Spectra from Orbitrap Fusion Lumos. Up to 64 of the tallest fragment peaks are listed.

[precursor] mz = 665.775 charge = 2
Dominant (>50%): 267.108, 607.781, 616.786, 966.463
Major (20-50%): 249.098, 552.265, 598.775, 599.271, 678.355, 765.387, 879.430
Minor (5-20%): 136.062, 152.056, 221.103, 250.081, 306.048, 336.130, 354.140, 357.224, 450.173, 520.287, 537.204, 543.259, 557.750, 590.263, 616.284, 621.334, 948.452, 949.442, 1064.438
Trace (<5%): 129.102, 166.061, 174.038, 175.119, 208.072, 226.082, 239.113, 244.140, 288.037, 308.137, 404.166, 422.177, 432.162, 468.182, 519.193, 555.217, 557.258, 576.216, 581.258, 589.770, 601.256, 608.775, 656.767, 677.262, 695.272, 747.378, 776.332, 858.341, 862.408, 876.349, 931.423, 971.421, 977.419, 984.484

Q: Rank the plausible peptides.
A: {"EHSNSGTYIS(ph)R": "99%"}

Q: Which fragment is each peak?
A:
m/z 175.119: y1
m/z 239.113: a2
m/z 244.140: y2-H3PO4
m/z 249.098: b2-H2O
m/z 267.108: b2
m/z 336.130: b3-H2O
m/z 354.140: b3
m/z 357.224: y3-H3PO4
m/z 450.173: b4-H2O
m/z 468.182: b4
m/z 520.287: y4-H3PO4
m/z 537.204: b5-H2O
m/z 552.265: y10-H3PO4++
m/z 555.217: b5
m/z 601.256: y10++
m/z 616.786: p-H3PO4++
m/z 621.334: y5-H3PO4
m/z 656.767: p-H2O++
m/z 678.355: y6-H3PO4
m/z 695.272: b7-H2O
m/z 765.387: y7-H3PO4
m/z 776.332: y6
m/z 858.341: b8-H2O
m/z 876.349: b8
m/z 879.430: y8-H3PO4
m/z 966.463: y9-H3PO4
m/z 971.421: b9-H2O
m/z 1064.438: y9

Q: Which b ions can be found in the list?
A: b2, b3, b4, b5 and b8.